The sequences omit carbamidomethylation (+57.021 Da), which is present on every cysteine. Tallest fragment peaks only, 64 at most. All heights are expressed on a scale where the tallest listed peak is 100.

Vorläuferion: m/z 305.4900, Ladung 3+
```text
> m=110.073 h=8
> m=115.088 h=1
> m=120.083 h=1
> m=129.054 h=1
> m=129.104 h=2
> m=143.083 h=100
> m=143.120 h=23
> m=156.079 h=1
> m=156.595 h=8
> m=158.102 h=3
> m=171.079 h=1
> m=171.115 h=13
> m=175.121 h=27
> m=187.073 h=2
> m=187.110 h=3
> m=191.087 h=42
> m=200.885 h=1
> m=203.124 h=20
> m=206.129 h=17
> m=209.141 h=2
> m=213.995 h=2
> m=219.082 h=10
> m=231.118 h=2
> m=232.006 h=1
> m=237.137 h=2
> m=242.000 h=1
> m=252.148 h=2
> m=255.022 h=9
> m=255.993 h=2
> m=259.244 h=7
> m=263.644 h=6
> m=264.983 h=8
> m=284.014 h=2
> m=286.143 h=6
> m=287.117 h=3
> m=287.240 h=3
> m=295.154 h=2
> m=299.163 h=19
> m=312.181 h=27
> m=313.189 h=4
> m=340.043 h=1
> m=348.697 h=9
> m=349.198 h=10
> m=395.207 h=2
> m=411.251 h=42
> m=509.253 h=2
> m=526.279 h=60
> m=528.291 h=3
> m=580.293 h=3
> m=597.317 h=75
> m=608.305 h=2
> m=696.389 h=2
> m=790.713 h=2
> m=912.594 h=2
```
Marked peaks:
y1 175.121
y2 312.181
y2^2+ 156.595
y3 411.251
y3^2+ 206.129
y4 526.279
y4^2+ 263.644
y5 597.317
y5^2+ 299.163
y6 696.389
y6^2+ 348.697
b2 219.082
y2-NH3 295.154
y4-NH3 509.253
y5-NH3 580.293
a2 191.087
int. VA-CO 143.120
int. VA 171.115
int. AD 187.073
int. MV-CO 203.124
int. VH-CO 209.141
int. MV 231.118
int. VH 237.137
int. VAD 286.143
immonium H 110.073
Suggested sequence: SMVADVHR (0.99)
Elemental formula: C37H63N13O12S
Precursor error: +4.6 ppm
Explained intensity: 71%
Neutral mass: 913.448 Da

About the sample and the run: The origin of the sample is Homo sapiens. Fragment ions were generated by HCD.